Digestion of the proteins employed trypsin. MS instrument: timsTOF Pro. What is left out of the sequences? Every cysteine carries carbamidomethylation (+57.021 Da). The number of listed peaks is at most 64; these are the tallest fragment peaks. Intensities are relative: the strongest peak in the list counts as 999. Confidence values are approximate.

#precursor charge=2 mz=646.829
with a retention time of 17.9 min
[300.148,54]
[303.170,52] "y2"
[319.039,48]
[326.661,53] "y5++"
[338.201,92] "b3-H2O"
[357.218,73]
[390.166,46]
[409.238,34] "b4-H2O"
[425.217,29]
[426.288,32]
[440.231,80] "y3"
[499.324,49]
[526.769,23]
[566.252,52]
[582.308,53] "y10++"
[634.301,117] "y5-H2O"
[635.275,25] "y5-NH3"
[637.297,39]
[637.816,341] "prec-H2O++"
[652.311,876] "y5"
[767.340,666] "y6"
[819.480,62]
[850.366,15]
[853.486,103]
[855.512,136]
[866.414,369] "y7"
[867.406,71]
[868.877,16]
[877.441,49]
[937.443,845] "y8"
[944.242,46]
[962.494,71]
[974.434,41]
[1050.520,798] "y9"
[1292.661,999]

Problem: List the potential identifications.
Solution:
1. ELLAVDPDHQR (confidence 99%)

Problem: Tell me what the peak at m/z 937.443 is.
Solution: The signal at m/z 937.443 corresponds to y8, namely the last 8 residues (AVDPDHQR), charge 1+.

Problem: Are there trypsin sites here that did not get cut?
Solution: Zero.

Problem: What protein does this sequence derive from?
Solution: N-acetyltransferase domain-containing protein (PDIGIT_LOCUS15266, A0A9W4XSK8), residues 212 to 222.